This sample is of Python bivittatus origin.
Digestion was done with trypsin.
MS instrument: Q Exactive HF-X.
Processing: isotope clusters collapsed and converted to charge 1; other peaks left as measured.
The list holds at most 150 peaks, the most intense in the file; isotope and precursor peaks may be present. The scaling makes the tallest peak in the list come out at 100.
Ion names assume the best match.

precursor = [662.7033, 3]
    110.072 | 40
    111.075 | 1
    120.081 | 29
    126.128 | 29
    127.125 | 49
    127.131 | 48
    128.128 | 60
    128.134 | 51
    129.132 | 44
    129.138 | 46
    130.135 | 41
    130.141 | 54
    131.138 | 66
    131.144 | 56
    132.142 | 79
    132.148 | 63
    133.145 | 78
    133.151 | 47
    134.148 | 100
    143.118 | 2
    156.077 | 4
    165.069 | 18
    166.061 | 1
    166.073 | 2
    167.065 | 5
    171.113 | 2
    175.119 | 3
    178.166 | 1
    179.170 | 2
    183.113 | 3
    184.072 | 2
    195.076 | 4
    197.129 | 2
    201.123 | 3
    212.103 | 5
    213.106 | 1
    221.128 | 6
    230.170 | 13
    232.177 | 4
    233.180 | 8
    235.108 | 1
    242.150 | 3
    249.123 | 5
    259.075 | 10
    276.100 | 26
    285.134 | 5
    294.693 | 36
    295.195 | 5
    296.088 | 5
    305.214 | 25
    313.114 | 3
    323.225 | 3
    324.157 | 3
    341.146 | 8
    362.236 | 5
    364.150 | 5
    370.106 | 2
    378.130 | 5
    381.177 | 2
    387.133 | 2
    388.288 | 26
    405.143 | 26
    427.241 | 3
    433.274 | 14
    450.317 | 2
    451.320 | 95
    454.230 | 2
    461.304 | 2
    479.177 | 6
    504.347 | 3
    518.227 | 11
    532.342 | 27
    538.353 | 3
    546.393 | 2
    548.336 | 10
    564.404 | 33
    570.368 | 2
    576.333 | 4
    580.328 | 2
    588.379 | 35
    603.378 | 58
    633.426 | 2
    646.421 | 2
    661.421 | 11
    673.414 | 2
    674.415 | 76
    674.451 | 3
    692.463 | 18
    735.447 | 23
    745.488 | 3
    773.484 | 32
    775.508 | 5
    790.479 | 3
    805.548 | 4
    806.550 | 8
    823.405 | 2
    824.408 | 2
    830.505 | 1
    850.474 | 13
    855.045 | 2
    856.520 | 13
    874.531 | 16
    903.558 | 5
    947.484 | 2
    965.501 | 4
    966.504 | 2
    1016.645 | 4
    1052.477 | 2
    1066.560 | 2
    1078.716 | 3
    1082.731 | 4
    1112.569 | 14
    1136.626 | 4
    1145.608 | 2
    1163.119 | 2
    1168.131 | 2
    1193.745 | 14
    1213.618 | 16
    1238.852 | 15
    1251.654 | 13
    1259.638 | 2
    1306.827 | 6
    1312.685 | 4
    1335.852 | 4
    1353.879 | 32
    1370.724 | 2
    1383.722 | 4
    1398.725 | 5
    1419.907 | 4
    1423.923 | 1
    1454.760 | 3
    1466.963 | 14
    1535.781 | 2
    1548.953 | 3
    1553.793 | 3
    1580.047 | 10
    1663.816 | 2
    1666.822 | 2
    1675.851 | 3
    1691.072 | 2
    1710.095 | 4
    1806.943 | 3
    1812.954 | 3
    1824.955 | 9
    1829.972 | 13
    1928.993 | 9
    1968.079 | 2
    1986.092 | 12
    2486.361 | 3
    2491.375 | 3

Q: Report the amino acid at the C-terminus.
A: Lysine, i.e. K.

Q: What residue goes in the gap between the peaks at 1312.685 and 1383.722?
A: The difference is 71.037, which corresponds to alanine (A), residue mass 71.037.

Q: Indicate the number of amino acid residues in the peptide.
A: 13 amino acid residues.

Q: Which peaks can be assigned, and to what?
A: 451.320 -> y(1); 588.379 -> y(2); 294.693 -> y(2)^2; 735.447 -> y(3); 850.474 -> y(4); 965.501 -> y(5); 1112.569 -> y(6); 1213.618 -> y(7); 1312.685 -> y(8); 1383.722 -> y(9); 1454.760 -> y(10); 362.236 -> b(1); 433.274 -> b(2); 532.342 -> b(3); 603.378 -> b(4); 674.415 -> b(5); 773.484 -> b(6); 874.531 -> b(7); 1136.626 -> b(9); 1251.654 -> b(10); 1398.725 -> b(11); 1535.781 -> b(12); 570.368 -> y(2)-H2O; 947.484 -> y(5)-H2O; 856.520 -> b(7)-H2O; 504.347 -> a(3); 646.421 -> a(5); 745.488 -> a(6); 1370.724 -> a(11); 1986.092 -> precursor; 143.118 -> AV-CO internal; 171.113 -> AV internal; 183.113 -> VT-H2O internal; 201.123 -> VT internal; 221.128 -> TF-CO internal; 242.150 -> AVA internal; 249.123 -> TF internal; 285.134 -> FH internal; 364.150 -> TFD internal; 378.130 -> FDD internal; 479.177 -> TFDD internal; 110.072 -> imm H; 120.081 -> imm F; 305.214 -> tag ion; 126.128 -> tag reporter; 127.125 -> tag reporter; 127.131 -> tag reporter; 128.128 -> tag reporter; 128.134 -> tag reporter; 129.132 -> tag reporter; 129.138 -> tag reporter; 130.135 -> tag reporter; 130.141 -> tag reporter; 131.138 -> tag reporter; 131.144 -> tag reporter; 132.142 -> tag reporter; 132.148 -> tag reporter; 133.145 -> tag reporter; 133.151 -> tag reporter; 134.148 -> tag reporter; 111.075 -> imm H M+1; 295.195 -> y(2)^2 M+1; 966.504 -> y(5) M+1

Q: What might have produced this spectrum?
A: [TMTpro]-GAVAAVTFDDFHK[TMTpro]
Match probability: 99%